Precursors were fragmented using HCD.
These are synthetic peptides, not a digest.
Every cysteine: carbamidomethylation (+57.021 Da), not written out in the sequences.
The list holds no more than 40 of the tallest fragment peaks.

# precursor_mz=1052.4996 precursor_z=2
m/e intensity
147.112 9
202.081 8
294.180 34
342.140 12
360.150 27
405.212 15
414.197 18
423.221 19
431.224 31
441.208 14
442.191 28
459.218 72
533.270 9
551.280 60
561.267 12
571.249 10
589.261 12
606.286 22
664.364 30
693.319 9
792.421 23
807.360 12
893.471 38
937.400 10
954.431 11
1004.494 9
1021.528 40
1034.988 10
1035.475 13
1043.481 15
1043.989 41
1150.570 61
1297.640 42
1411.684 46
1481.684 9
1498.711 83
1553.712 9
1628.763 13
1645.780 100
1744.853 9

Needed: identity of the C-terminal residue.
K (lysine).

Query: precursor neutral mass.
Mass (neutral) 2102.985 Da, computed as (m/z − 1.00728) × 2.

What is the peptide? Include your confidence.
ASSNVFSNFEQTQIQEFK [secure]

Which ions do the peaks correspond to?
1645.780 y13, 1498.711 y12, 459.218 b5, 1150.570 y9, 551.280 y4, 1411.684 y11, 1297.640 y10, 1043.989 p-17^2, 1021.528 y8, 893.471 y7, 294.180 y2, 431.224 a5, 664.364 y5, 442.191 b5-17, 360.150 b4, 792.421 y6, 606.286 b6, 423.221 y3, 405.212 y3-18, 441.208 b5-18, 1628.763 y13-17, 807.360 b8, 342.140 b4-18, 589.261 b6-17, 954.431 b9, 937.400 b9-17, 1744.853 y14, 693.319 b7, 533.270 y4-18, 1481.684 y12-17, 147.112 y1, 1004.494 y8-17, 1553.712 b14, 202.081 int SN

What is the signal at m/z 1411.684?
m/z 1411.684, ion y11, the last 11 residues (NFEQTQIQEFK), charge 1+.

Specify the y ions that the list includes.
y1, y2, y3, y4, y5, y6, y7, y8, y9, y10, y11, y12, y13 and y14.

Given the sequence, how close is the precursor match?
Calculation gives m/z 1052.5027, hence an error of -3.0 ppm.

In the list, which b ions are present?
b4, b5, b6, b7, b8, b9 and b14.